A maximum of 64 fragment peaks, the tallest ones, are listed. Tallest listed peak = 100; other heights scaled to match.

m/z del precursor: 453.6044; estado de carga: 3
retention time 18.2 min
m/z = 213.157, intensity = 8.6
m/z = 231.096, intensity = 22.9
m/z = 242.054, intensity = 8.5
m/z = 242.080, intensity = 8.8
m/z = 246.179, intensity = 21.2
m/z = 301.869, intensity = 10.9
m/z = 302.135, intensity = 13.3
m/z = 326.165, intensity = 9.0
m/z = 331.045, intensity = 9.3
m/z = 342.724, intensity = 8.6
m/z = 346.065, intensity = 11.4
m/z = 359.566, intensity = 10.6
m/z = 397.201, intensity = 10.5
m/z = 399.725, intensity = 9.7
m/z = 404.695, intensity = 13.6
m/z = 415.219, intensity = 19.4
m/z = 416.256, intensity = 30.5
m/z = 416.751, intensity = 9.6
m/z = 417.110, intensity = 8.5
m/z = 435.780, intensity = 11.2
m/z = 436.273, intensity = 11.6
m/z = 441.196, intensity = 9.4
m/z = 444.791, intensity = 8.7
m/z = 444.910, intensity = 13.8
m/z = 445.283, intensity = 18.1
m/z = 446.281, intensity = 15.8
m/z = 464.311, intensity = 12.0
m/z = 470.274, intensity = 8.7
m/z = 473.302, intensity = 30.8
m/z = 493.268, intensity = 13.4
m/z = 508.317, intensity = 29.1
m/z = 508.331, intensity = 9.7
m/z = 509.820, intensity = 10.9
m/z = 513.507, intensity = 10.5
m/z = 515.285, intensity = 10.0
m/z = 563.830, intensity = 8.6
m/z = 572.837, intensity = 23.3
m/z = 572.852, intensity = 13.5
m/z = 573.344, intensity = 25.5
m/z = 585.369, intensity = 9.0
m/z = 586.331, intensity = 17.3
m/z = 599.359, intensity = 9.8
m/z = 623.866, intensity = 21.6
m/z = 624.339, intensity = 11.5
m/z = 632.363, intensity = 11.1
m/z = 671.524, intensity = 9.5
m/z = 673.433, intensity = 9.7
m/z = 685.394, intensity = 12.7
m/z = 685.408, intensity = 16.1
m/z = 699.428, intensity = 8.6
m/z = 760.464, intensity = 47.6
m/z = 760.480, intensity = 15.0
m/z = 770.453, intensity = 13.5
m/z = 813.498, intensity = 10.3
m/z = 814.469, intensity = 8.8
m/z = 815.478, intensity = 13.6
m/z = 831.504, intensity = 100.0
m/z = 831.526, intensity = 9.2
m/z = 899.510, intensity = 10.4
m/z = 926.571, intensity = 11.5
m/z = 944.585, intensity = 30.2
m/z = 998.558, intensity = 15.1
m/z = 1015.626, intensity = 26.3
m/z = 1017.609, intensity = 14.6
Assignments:
y2+ +VK 246.179
y6+ 673.433
y7+ +S 760.464
y8+ +A 831.504
y8++ 416.256
y9+ +I 944.585
y10+ +A 1015.626
y10++ 508.317
y11++ +E 572.837
b4+ 415.219
y8-H2O+ 813.498
y8-NH3+ 814.469
y9-H2O+ 926.571
y11-H2O++ 563.830
b4-H2O+ 397.201
internal TEA 302.135
Leading candidate: LTEAIASSRALVK
Confidence: very high
Close rivals: none
Modified residues: none
Formula: C59H107N17O19
Calculated monoisotopic mass: 1357.7929 Da
Error: -1.1 ppm
Intensity explained: 40%
Bonds covered: 7 of 12
Protein match: Lysosomal alpha-glucosidase (Gaa, P70699)
Position in protein: 577-589
Measured neutral mass: 1357.791 Da
Residues the ladder does not order: L1-T2, S8-L11, V12-K13

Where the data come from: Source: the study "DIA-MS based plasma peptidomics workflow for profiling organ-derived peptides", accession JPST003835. Species: Mus musculus. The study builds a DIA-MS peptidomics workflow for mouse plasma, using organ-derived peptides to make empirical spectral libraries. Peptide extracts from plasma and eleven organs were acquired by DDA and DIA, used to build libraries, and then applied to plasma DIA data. Sample conditions: material: muscle; extract: endogenous peptide extract. Sample preparation did not include digestion with a protease. Mass spectrometer used: timsTOF HT.